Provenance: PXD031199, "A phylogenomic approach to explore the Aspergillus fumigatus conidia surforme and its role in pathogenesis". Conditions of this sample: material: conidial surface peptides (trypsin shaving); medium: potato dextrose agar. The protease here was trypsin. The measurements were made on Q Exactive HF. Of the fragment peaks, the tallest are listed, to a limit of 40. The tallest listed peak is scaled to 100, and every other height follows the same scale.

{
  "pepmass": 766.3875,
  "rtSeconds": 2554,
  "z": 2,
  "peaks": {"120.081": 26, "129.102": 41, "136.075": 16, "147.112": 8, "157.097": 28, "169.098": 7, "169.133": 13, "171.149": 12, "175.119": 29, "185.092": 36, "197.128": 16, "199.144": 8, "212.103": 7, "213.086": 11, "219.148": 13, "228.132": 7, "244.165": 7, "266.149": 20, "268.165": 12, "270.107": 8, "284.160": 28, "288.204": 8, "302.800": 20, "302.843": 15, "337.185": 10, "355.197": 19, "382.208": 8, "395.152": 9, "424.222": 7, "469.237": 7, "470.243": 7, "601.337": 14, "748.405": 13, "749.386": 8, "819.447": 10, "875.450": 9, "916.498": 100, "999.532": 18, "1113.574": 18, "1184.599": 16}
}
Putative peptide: SPVANM[+15.9949]PAFANQLR
Conf.: very high, 99%
Calculated monoisotopic mass: 1530.7613 Da
Precursor error: -0.6 ppm
Explained intensity: 66%
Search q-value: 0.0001
Protein match: chitinase (AFUA_7G05140, Q4WGI4)
Precursor neutral mass: 1530.760 Da
Ions assigned: 916.50 = y(8), 185.09 = b(2), 175.12 = y(1), 284.16 = b(3), 157.10 = a(2), 120.08 = imm(F), 266.15 = b(3)-H2O, 355.20 = b(4), 1113.57 = y(10)-CH4SO, 999.53 = y(9)-CH4SO, 197.13 = int PV, 601.34 = y(5), 169.13 = int PV-CO, 748.41 = y(6), 268.17 = int PVA, 819.45 = y(7), 337.19 = b(4)-H2O, 288.20 = y(2), 382.21 = int PVAN, 169.10 = int PA, 469.24 = b(5)